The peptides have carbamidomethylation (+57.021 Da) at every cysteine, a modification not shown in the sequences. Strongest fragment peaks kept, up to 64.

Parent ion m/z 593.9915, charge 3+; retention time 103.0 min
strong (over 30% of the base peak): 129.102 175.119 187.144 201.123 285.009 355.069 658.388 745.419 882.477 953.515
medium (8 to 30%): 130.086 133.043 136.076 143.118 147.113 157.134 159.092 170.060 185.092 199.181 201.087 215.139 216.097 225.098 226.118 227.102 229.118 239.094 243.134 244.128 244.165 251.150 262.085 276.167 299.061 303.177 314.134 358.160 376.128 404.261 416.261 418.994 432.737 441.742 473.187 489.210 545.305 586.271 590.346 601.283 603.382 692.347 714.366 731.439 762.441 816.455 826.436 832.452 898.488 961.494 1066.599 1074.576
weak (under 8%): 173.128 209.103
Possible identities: {"KDLEDLLAHSIELQR": "confident, 99%"}
PTMs: none | Formula: C77H130N22O26 | Error: +0.0 ppm | Explained intensity: 37% | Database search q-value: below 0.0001 | Measured neutral mass: 1778.953 Da
What each peak is: y1 175.119; b2-18 226.118; b2-17 227.102; b2 244.128; y2 303.177; internal DLE 358.160; y3 416.261; y7-18(2+) 432.737; y7(2+) 441.742; internal DLED 473.187; y4 545.305; y10(2+) 590.346; b5 601.283; y5 658.388; b6 714.366; y6 745.419; y14(2+) 826.436; y7 882.477; b8 898.488; y8 953.515; y9 1066.599

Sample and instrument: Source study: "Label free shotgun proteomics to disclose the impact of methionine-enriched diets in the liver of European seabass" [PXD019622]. Species sampled: Dicentrarchus labrax. Experimental condition: material: liver; time: 85 days of feeding. Proteins were digested with trypsin. The peptides were measured on Q Exactive.